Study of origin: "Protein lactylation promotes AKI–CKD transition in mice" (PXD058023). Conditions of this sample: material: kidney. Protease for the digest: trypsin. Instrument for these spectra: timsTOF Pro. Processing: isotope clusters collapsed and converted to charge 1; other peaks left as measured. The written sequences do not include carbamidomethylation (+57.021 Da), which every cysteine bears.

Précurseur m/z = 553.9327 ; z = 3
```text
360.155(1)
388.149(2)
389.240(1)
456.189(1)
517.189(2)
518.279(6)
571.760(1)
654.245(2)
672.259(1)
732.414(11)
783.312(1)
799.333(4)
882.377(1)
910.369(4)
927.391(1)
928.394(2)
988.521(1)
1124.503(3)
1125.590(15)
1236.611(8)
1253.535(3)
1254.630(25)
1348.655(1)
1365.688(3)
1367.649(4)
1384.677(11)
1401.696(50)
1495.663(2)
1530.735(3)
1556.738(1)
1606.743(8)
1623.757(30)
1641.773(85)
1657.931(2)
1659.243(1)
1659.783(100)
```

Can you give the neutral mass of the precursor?
A neutral mass of 1658.776 Da follows from (m/z − 1.00728) × 3.

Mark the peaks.
y3 (389.240) | y4 (518.279) | y5 (732.414) | y7 (988.521) | y8 (1125.590) | y9 (1254.630) | y10 (1401.696) | y11 (1530.735) | b5 (672.259) | b7 (928.394) | b8^2+ (571.760) | y9-18 (1236.611) | y10-17 (1384.677) | b3-18 (388.149) | b4-18 (517.189) | b5-18 (654.245) | b7-18 (910.369) | b7-17^2+ (456.189) | b8-18 (1124.503) | b9-18 (1253.535) | b11-18 (1495.663) | prec (1659.783)

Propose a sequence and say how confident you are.
EEFEHQQK(hib)ELEK - high